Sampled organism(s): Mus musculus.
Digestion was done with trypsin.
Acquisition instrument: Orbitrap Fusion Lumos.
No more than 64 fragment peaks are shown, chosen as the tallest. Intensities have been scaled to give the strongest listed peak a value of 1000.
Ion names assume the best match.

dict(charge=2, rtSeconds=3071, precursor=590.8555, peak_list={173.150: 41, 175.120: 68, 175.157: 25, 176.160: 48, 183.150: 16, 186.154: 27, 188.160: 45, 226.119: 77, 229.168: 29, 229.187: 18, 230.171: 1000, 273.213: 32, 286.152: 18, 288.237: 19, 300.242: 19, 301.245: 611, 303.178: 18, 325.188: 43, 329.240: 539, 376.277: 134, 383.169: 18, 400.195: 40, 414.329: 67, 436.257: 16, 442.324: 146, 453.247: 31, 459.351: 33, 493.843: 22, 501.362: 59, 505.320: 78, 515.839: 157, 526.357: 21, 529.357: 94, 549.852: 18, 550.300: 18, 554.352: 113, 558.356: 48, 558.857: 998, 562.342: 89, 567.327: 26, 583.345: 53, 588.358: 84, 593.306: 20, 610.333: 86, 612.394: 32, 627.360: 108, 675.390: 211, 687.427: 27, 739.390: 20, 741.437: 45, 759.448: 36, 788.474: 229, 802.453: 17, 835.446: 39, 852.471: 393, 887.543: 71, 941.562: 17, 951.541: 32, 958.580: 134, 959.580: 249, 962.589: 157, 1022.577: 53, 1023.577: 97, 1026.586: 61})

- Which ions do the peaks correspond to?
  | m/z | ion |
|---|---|
| 175.120 | y1 |
| 230.171 | tag ion |
| 286.152 | y2-17 |
| 301.245 | a1 |
| 303.178 | y2 |
| 325.188 | internal-PLN |
| 329.240 | b1 |
| 400.195 | y3-17 |
| 436.257 | internal-PQPL |
| 453.247 | internal-QPLN |
| 526.357 | a3 |
| 550.300 | internal-PQPLN |
| 554.352 | b3 |
| 610.333 | y5-17 |
| 627.360 | y5 |
| 835.446 | y7-17 |
| 852.471 | y7 |

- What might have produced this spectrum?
  [TMT6plex]-VPQPLNQR (confidence 99%)

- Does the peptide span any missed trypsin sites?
  Count: 0.

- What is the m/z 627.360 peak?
  The ion y5 accounts for m/z 627.360: the last 5 residues (PLNQR), charge 1+.

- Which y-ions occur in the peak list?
  y1, y2, y5 and y7.

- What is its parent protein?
  Carbonic anhydrase 14 (Ca14, Q9WVT6), residues 265 to 272.